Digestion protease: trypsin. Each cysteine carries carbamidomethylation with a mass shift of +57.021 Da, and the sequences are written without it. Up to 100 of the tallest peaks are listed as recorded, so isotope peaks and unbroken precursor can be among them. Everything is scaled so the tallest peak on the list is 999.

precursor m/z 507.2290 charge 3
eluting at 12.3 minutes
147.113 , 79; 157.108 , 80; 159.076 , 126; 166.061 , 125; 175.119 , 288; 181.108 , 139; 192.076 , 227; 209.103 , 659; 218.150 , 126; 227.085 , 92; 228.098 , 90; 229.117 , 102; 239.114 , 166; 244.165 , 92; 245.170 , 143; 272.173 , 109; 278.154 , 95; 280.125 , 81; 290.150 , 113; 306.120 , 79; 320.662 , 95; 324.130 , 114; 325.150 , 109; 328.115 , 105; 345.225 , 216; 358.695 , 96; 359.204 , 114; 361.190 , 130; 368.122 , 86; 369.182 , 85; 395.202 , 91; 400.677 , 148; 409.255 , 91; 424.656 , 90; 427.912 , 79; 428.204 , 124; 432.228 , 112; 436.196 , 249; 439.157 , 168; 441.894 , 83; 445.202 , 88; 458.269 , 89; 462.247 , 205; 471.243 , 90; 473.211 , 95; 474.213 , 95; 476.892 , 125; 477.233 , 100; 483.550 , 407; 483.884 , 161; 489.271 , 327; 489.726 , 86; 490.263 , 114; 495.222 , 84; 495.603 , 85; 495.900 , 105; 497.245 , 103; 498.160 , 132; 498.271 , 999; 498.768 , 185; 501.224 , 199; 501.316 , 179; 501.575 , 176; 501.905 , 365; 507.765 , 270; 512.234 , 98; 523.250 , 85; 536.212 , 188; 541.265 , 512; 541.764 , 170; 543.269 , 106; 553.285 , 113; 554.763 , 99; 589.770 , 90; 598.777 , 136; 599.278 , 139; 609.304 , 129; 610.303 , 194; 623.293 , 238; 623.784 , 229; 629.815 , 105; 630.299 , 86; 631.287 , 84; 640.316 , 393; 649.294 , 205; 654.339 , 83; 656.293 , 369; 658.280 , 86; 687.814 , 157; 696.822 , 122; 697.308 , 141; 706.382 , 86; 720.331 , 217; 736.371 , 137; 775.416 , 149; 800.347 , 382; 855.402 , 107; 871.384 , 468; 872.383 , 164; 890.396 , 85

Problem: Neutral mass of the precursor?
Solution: It comes to 1518.665 Da, via (m/z − 1.00728) × 3.

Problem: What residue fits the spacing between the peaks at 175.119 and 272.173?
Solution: Difference 97.054, in line with proline (P) (residue mass 97.053).

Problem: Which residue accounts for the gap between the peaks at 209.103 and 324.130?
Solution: A residue mass of 115.027, that of aspartate (D), matches the observed gap of 115.027.

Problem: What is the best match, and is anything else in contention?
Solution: {"AHDDPLACSGHSPR": "99%"}

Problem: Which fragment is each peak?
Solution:
* 175.119 = y1
* 272.173 = y2
* 359.204 = y3
* 553.285 = y5
* 640.316 = y6
* 320.662 = y6^2+
* 800.347 = y7
* 400.677 = y7^2+
* 871.384 = y8
* 436.196 = y8^2+
* 541.265 = y10^2+
* 598.777 = y11^2+
* 656.293 = y12^2+
* 483.550 = y13^3+
* 209.103 = b2
* 324.130 = b3
* 439.157 = b4
* 536.212 = b5
* 649.294 = b6
* 325.150 = b6^2+
* 720.331 = b7
* 157.108 = y1-H2O
* 623.293 = y6-NH3
* 589.770 = y11-H2O^2+
* 306.120 = b3-H2O
* 631.287 = b6-H2O
* 181.108 = a2
* 501.224 = precursor-H2O^3+
* 328.115 = int(DDP)
* 368.122 = int(HDD)
* 483.884 = y13^3+ 13C
* 541.764 = y10^2+ 13C
* 599.278 = y11^2+ 13C
* 872.383 = y8 13C